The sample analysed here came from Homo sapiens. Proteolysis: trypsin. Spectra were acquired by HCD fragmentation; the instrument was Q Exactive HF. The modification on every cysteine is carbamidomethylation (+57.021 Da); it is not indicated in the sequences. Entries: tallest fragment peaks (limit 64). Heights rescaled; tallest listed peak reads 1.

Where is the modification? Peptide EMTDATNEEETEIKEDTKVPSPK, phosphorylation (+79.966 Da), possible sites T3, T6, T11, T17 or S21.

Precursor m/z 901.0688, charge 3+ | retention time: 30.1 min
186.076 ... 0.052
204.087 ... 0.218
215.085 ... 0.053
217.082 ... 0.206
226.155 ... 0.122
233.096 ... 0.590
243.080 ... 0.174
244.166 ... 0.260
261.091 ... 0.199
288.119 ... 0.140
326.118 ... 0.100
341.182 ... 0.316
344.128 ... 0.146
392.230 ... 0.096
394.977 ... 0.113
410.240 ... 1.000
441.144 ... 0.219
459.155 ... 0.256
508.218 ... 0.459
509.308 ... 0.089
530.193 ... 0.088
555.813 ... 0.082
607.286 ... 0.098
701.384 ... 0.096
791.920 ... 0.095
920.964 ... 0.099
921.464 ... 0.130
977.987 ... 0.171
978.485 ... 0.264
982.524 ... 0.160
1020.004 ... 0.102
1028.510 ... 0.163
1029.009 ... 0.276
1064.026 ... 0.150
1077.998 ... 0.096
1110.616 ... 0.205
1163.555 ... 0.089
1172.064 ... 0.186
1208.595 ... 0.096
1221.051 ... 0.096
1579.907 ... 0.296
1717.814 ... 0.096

The modification is located at S21, i.e. EMTDATNEEETEIKEDTKVPS(+79.97)PK. Placement on S21 fits y4 at 508.218 and y5 at 607.286; placement on T17 does not. When tested against y4 at 508.218, y5 at 607.286 and y10 at 1208.595, the placement at S21 holds and the placement at T11 does not. S21 fits y4 at 508.218, y5 at 607.286 and y10 at 1208.595; the alternative, T6, fails to.

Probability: 99%
Fragment assignments: 217.082 is int(TD); 226.155 is y2-H2O; 233.096 is a2; 243.080 is b2-H2O; 244.166 is y2; 261.091 is b2; 288.119 is int(TDA); 344.128 is b3-H2O; 410.240 is y4-H3PO4; 459.155 is b4-H2O; 508.218 is y4; 509.308 is y5-H3PO4; 530.193 is b5-H2O; 555.813 is y10-H3PO4++; 607.286 is y5; 791.920 is y14-H3PO4++; 920.964 is y16-H3PO4++; 921.464 is y16-H3PO4++ M+1; 977.987 is y17-H3PO4++; 978.485 is y17-H3PO4++ M+1; 982.524 is y9-H3PO4; 1028.510 is y18-H3PO4++; 1029.009 is y18-H3PO4++ M+1; 1064.026 is y19-H3PO4++; 1110.616 is y10-H3PO4; 1172.064 is y21-H3PO4++; 1208.595 is y10; 1221.051 is y21++